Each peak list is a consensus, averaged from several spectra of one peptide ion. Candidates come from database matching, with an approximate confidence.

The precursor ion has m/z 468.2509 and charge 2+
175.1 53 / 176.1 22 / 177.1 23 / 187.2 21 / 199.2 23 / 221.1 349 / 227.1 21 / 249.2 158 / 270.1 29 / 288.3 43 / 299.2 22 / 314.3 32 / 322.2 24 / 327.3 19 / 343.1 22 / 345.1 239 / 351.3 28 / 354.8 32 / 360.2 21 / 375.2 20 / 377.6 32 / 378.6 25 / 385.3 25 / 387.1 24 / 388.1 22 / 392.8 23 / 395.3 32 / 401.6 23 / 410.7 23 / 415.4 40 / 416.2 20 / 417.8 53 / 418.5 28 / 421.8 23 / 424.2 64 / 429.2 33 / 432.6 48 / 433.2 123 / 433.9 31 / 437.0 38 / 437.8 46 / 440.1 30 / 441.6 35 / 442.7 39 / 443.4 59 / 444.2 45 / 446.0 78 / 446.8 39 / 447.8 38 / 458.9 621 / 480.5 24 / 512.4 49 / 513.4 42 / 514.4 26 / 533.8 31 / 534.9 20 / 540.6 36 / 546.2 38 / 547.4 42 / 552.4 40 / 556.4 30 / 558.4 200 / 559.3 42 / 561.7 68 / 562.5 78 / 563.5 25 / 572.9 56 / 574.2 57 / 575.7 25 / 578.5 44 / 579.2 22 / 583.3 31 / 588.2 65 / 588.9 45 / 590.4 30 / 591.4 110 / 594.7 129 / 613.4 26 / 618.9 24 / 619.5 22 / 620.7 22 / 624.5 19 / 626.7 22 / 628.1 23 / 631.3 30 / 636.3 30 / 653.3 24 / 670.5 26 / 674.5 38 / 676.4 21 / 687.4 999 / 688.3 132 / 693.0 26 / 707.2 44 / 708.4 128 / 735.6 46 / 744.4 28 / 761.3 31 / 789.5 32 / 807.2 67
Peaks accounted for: y1 (175.1), a2 (221.1), b2 (249.2), y2 (288.3), y3-H2O (327.3), y3 (345.1), b3-H2O (360.2), precursor-H2O++ (458.9), y5 (558.4), y5 isotope (559.3), b5 (591.4), b6-NH3 (631.3), y6 (687.4), y6 isotope (688.3), b7-NH3 (744.4)
Ranking: {"TFENVGIR": "99%"}
Modifications: none | Molecular formula: C41H66N12O13 | Calculated monoisotopic mass: 934.4872 Da | Share of listed intensity explained: 49% | Bond coverage: 5 of 7 | Taxon: Schizosaccharomyces pombe

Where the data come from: The sample was taken from Schizosaccharomyces pombe. Peptide fragmentation: CID. Expect fragment mass errors of up to 0.5 m/z.